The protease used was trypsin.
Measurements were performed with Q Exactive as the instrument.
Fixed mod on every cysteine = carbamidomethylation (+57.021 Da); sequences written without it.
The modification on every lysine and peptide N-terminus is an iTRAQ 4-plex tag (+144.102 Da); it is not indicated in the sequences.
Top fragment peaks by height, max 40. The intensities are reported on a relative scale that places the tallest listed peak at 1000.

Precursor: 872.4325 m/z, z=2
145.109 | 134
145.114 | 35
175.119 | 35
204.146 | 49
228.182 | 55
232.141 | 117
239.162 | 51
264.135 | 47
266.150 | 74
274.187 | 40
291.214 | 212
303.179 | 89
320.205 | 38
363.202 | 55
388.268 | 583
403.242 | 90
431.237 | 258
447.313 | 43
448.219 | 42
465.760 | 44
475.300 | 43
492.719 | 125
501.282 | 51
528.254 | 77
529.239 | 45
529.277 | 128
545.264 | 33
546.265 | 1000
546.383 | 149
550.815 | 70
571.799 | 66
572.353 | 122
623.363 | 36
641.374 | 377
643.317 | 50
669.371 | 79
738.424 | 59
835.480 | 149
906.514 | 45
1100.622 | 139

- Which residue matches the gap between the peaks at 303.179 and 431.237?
  Subtraction gives 128.058, which matches the residue mass of glutamine (Q) (128.059).

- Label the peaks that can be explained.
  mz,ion
291.21,y1
388.27,y2
475.30,y3
572.35,y4
232.14,b1
303.18,b2
431.24,b3
546.27,b4
643.32,b5
274.19,y1-NH3
641.37,y5-H3PO4
738.42,y6-H3PO4
835.48,y7-H3PO4
906.51,y8-H3PO4
1100.62,y10-H3PO4
550.82,y10-H3PO4++
528.25,b4-H2O
529.24,b4-NH3
204.15,a1
403.24,a3
266.15,internal-PPA
363.20,internal-PPAP
145.11,whole tag

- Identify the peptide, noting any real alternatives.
  SAQDPPAPPS[Phospho]PSPK
Est. probability: 99%